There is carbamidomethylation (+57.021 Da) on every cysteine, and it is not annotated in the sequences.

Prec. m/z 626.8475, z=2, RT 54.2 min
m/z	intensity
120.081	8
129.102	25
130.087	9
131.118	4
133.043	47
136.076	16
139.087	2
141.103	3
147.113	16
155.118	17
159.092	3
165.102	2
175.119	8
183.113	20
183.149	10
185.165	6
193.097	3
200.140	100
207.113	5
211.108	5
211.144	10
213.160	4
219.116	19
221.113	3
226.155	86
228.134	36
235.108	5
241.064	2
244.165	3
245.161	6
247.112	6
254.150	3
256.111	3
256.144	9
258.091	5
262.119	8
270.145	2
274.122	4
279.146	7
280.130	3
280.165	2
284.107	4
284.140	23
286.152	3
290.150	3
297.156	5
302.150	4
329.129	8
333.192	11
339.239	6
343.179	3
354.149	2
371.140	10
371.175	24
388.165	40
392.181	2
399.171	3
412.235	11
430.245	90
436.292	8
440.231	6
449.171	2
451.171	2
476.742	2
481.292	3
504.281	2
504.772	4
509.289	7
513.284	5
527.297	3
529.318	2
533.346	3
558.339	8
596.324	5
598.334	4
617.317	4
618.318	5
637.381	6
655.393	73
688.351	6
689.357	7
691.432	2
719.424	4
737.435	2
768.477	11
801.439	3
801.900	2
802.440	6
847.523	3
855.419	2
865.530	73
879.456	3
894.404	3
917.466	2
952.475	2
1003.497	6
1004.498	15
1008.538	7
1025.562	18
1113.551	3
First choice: NLCPLPKPWK
Assignment confidence: almost certain
PTMs: only the fixed ones | Molecular formula: C59H93N15O13S | Mass error: +0.5 ppm | Intensity explained: 71% | Backbone bonds with an ion: 8 of 9 | Observed mass: 1251.680 Da
Peak identities: a2+ 200.140, y3+ 430.245, PK internal 226.155, y5+ 655.393, y7+ 865.530, imm C(cam) 133.043, b3+ 388.165, b2+ 228.134, y1-H2O+ 129.102, LCP internal 371.175, PW internal 284.140, y8+ 1025.562, y1+ 147.113, y6+ 768.477, y2+ 333.192, y3-H2O+ 412.235, PL internal 211.144, b3-NH3+ 371.140, PL-CO internal 183.149, PW-CO internal 256.144, y1-NH3+ 130.087, y4+ 558.339, PLPK internal 436.292, PKPW internal 509.289, y8-NH3+ 1008.538, LPK internal 339.239, CP internal 258.091, y8++ 513.284, b2-NH3+ 211.108, PLPKPW internal 719.424, LC internal 274.122, y8-NH3++ 504.772, PLPKP internal 533.346, imm W 159.092

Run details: Organism(s): Homo sapiens. Experimental condition: clinical group: histologically normal; time: fetal; material: liver; extract: basic reversed-phase peptide fractionation; method: basic reversed-phase fractionation, LTQ Orbitrap Elite; fraction: 18. The peptide ions were fragmented by HCD.